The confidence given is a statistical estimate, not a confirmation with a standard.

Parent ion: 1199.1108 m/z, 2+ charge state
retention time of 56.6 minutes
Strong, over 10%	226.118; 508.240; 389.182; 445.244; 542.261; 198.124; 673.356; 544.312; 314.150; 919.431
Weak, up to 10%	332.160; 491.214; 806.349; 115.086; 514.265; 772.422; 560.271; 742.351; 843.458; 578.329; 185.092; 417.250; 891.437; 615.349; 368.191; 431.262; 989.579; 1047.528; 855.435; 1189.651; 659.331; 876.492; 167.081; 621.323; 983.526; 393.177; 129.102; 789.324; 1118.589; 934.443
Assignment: DLPSFLVAKPGVNSGFM[+15.9949]IPQYT
Match confidence: uncertain
Could also be: DLPSFLVAKP[+15.9949]GVNSGFMIPQYT (uncertain)
The site of the modification is ambiguous.
Precursor neutral mass: 2396.207 Da
Marked peaks, assuming the first:
int(PSF-18)	314.150
int(PSF)	332.160
int(PGVN)	368.191
int(PQY)	389.182
y(3)-18	393.177
int(FLVA)	431.262
int(LPSF)	445.244
y(4)-17	491.214
y(4)	508.240
b(5)-18	542.261
int(PSFLV)	544.312
b(5)	560.271
int(PSFLVA)	615.349
y(5)	621.323
b(6)	673.356
b(7)	772.422
b(8)	843.458

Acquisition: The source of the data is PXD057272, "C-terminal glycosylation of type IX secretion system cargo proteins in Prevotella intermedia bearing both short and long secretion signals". Sample origin: Prevotella intermedia ATCC 25611 = DSM 20706. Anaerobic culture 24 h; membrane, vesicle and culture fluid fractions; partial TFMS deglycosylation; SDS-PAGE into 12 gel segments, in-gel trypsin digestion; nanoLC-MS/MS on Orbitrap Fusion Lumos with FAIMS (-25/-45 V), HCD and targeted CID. enzyme=trypsin. The measurements were made on Orbitrap Fusion Lumos.